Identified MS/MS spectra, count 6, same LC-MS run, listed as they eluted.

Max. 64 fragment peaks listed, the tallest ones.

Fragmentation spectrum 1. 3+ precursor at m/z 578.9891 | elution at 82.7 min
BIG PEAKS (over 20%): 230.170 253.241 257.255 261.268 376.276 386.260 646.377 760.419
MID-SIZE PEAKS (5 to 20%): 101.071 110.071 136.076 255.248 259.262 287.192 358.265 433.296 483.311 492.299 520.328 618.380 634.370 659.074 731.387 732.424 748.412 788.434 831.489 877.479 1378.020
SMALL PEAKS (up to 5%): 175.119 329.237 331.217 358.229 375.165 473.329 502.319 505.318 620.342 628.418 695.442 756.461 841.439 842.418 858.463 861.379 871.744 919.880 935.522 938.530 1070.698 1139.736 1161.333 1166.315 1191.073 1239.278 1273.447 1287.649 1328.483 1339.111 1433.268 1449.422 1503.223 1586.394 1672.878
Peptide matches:
* (tmt)-GVPYNVQNNSGK(tmt), probability 99%
Cleavages seen: 10 of 11
Neutral mass: 1733.945 Da
What each peak is:
- 386.260: b2
- 230.170: tag ion
- 760.419: b5
- 646.377: b4
- 376.276: y1
- 748.412: y5
- 358.265: a2
- 618.380: a4
- 433.296: y2
- 732.424: a5
- 634.370: y4
- 520.328: y3
- 136.076: imm Y
- 287.192: b1
- 731.387: y5-NH3
- 483.311: b3
- 101.071: imm Q
- 858.463: y6-H2O
- 502.319: y3-H2O
- 375.165: PYN internal

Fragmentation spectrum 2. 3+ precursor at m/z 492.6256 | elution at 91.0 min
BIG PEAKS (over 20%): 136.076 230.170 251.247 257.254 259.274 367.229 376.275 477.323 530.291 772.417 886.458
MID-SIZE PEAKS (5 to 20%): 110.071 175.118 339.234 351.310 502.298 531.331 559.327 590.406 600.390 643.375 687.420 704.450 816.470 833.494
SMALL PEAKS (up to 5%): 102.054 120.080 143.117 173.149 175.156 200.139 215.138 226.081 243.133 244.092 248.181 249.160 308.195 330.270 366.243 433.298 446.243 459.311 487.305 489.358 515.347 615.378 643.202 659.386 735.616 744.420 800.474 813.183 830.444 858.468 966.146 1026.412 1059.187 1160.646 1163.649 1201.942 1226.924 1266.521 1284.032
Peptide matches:
* (tmt)-HYLENLTK(tmt), probability 99%
Cleavages seen: 7 of 7
Neutral mass: 1474.855 Da
What each peak is:
- 367.229: b1
- 530.291: b2
- 477.323: y2
- 136.076: imm Y
- 230.170: tag ion
- 376.275: y1
- 772.417: b4
- 886.458: b5
- 643.375: b3
- 590.406: y3
- 339.234: a1
- 502.298: a2
- 704.450: y4
- 816.470: y5-NH3
- 833.494: y5
- 110.071: imm H
- 687.420: y4-NH3
- 102.054: imm E
- 459.311: y2-H2O
- 244.092: EN internal
- 226.081: EN-H2O internal
- 858.468: a5
- 744.420: a4
- 215.138: LT internal
- 615.378: a3
- 243.133: LE internal

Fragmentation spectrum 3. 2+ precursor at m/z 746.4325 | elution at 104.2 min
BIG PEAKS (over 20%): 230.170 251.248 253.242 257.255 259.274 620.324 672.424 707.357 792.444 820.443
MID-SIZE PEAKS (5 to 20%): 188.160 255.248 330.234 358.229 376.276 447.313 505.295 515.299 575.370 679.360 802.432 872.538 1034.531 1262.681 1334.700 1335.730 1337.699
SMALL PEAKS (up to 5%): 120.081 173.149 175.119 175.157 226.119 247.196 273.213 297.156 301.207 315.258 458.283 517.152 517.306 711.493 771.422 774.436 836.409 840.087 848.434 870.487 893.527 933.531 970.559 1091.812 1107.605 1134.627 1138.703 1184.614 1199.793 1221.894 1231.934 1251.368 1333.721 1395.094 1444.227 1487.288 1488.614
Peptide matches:
* (tmt)-QFDSIPQAK(tmt), probability 99%
Cleavages seen: 8 of 8
Neutral mass: 1490.850 Da
What each peak is:
- 672.424: y4
- 230.170: tag ion
- 707.357: b4
- 620.324: b3
- 820.443: b5
- 792.444: a5
- 358.229: b1
- 376.276: y1
- 447.313: y2
- 330.234: a1
- 872.538: y6
- 679.360: a4
- 802.432: b5-H2O
- 575.370: y3
- 505.295: b2
- 1134.627: y8
- 297.156: PQA internal
- 120.081: imm F

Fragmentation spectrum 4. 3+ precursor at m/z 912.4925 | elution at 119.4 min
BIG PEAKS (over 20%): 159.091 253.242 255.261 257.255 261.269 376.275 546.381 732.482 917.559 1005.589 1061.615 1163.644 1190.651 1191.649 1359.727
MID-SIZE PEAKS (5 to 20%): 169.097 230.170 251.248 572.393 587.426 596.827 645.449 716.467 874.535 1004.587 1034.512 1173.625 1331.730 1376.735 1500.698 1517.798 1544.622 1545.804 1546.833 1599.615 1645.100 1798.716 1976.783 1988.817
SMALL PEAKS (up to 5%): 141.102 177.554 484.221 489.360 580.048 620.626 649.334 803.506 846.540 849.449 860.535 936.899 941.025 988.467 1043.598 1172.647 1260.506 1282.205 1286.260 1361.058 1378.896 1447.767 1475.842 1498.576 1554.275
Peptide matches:
* (tmt)-K(tmt)ESAMGEPAWEGSGQSVGLK(tmt), probability 99%
Cleavages seen: 18 of 19
Neutral mass: 2734.456 Da
What each peak is:
- 1191.649: b7
- 546.381: y3
- 1163.644: a7
- 732.482: y5
- 1359.727: b9
- 1061.615: y9
- 1190.651: y10
- 159.091: imm W
- 1005.589: b5
- 917.559: y7
- 376.275: y1
- 230.170: tag ion
- 1331.730: a9
- 645.449: y4
- 1545.804: b10
- 874.535: b4
- 1004.587: y8
- 1376.735: y11
- 1173.625: b7-H2O
- 169.097: PA internal
- 587.426: b1
- 716.467: b2
- 1043.598: y9-H2O
- 484.221: EPAW internal
- 1447.767: y12
- 803.506: b3
- 1172.647: y10-H2O
- 860.535: y6
- 489.360: y2
- 141.102: PA-CO internal
- 846.540: a4

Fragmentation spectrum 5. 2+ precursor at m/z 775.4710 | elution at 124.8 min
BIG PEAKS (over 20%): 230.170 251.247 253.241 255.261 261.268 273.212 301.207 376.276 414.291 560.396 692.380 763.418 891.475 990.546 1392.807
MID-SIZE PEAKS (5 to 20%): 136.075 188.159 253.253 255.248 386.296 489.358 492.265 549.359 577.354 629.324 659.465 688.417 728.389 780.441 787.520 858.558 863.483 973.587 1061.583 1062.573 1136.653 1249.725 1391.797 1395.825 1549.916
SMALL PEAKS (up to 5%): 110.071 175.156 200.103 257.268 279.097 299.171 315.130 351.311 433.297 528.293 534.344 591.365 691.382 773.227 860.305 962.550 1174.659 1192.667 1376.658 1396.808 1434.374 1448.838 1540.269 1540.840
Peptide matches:
* (tmt)-AIYDAQVAIK(tmt), probability 99%
Cleavages seen: 9 of 9
Neutral mass: 1548.927 Da
What each peak is:
- 891.475: b6
- 692.380: b4
- 230.170: tag ion
- 301.207: b1
- 376.276: y1
- 990.546: b7
- 560.396: y3
- 763.418: b5
- 414.291: b2
- 273.212: a1
- 1061.583: b8
- 489.358: y2
- 858.558: y6
- 659.465: y4
- 1136.653: y8
- 863.483: a6
- 577.354: b3
- 386.296: a2
- 973.587: y7
- 136.075: imm Y
- 787.520: y5
- 1249.725: y9
- 549.359: a3
- 962.550: a7
- 1174.659: b9
- 299.171: AQV internal
- 315.130: DAQ internal
- 200.103: AQ internal
- 279.097: YD internal

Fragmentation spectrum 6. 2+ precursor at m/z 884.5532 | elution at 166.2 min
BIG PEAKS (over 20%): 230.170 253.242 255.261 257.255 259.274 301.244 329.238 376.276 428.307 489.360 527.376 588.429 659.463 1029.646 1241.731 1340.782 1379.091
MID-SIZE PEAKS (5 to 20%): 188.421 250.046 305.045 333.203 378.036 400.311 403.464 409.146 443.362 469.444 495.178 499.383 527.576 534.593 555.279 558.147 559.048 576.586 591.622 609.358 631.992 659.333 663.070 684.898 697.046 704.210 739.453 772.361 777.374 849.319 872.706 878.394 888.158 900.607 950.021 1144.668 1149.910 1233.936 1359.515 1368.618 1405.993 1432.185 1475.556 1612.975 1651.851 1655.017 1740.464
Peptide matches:
* (tmt)-VVVPDEAGLAVLK(tmt), probability 99%
Cleavages seen: 10 of 12
Neutral mass: 1767.092 Da
What each peak is:
- 428.307: b2
- 1241.731: y10
- 230.170: tag ion
- 329.238: b1
- 527.376: b3
- 301.244: a1
- 376.276: y1
- 659.463: y4
- 489.360: y2
- 588.429: y3
- 1029.646: y8
- 900.607: y7
- 1144.668: y9
- 400.311: a2
- 739.453: b5
- 499.383: a3

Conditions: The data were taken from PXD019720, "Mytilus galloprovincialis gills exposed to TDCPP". Sample source (organism): Mytilus galloprovincialis. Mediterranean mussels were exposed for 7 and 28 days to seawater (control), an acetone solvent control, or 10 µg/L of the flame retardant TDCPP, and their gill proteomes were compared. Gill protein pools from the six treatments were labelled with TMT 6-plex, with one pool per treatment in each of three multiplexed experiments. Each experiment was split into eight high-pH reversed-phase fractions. The sample: run type: fraction series; material: gills; mixed conditions: control, solvent control (acetone) and TDCPP 10 µg/L at 7 and 28 days; extract: high pH reversed-phase peptide fraction; fraction: fraction 5. The proteins underwent trypsin digestion. Instrument for these spectra: LTQ Orbitrap Elite.